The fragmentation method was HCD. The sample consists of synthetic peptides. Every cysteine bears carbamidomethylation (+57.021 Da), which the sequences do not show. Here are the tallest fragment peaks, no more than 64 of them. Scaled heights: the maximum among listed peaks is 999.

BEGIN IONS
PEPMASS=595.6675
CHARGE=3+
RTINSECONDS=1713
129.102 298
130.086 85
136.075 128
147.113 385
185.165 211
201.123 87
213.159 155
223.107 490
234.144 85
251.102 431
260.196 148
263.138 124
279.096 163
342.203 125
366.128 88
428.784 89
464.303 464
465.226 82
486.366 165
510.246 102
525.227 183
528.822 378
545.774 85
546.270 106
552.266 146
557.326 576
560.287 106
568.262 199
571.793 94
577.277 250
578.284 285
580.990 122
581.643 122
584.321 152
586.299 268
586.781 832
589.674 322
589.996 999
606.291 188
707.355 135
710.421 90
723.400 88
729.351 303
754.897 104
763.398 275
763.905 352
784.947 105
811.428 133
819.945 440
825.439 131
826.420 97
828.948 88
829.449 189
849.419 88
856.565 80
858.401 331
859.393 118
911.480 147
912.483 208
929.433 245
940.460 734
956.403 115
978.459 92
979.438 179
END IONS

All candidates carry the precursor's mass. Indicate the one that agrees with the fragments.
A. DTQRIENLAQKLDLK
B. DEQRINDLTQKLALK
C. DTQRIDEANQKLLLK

The answer is C.

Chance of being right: 99%
What each peak is:
147.11 → y1
260.20 → y2
486.37 → y4
856.57 → y7
428.78 → y7++
464.30 → y8++
528.82 → y9++
557.33 → y14+++
729.35 → b6
858.40 → b7
929.43 → b8
465.23 → b8++
763.40 → b13++
819.95 → b14++
129.10 → y1-H2O
130.09 → y1-NH3
754.90 → b13-NH3++
811.43 → b14-NH3++
590.00 → parent-NH3+++
763.91 → b13++ iso1